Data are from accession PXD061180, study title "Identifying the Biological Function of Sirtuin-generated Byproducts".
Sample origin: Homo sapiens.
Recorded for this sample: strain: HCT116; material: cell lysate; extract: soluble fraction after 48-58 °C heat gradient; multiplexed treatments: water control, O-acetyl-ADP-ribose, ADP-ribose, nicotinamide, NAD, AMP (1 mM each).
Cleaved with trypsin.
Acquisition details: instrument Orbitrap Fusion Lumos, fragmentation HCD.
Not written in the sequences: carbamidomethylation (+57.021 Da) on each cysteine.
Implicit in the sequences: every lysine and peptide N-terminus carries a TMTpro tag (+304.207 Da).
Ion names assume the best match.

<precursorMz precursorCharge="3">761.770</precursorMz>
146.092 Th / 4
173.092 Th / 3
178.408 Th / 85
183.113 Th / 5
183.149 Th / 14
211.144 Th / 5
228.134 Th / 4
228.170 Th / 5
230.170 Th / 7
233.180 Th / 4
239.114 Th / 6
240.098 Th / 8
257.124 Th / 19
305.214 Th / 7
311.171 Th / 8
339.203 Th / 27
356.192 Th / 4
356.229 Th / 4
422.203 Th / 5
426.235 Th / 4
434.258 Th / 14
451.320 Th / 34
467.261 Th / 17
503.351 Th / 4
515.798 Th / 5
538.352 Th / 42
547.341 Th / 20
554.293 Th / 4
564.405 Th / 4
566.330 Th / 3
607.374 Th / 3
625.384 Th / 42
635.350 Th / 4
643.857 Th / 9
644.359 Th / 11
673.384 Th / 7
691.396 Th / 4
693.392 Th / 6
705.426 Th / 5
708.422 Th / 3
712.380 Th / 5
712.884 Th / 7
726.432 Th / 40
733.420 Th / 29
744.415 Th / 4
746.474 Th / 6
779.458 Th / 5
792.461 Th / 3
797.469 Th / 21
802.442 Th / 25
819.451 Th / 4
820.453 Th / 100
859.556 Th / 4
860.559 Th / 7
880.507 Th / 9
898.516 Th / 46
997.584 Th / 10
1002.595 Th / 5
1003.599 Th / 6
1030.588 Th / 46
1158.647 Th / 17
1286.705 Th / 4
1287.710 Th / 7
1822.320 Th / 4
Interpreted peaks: 451.320 [y1 +K] | 538.352 [y2 +S] | 625.384 [y3 +S] | 726.432 [y4 +T] | 797.469 [y5 +A] | 898.516 [y6 +T] | 997.584 [y7 +V] | 434.258 [b1 +E] | 547.341 [b2 +L] | 733.420 [b3 +W] | 820.453 [b4 +S] | 1030.588 [b6 +PI] | 1158.647 [b7 +Q] | 1286.705 [b8 +Q] | 607.374 [y3-H2O] | 708.422 [y4-H2O] | 779.458 [y5-H2O] | 880.507 [y6-H2O] | 802.442 [b4-H2O] | 705.426 [a3] | 792.461 [a4] | 1002.595 [a6] | 173.092 [internal TA] | 183.149 [internal PI-CO] | 211.144 [internal PI] | 228.134 [internal QV] | 257.124 [internal QQ] | 339.203 [internal PIQ] | 356.192 [internal QQV] | 426.235 [internal SPIQ] | 467.261 [internal PIQQ] | 566.330 [internal PIQQV] | 305.214 [tag ion] | 1003.599 [a6 isotope]
Top hit: ELWSPIQQVTATSSK (prob. 0.99)
Elemental formula: C90[13C]14H169N21[15N]4O31
Theoretical neutral mass: 2282.2767 Da
Bond coverage: 13 of 14
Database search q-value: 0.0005
Source protein: MRN complex-interacting protein (MRNIP, Q6NTE8)
Residues: 214-228
Organism: Homo sapiens
Neutral mass: 2282.288 Da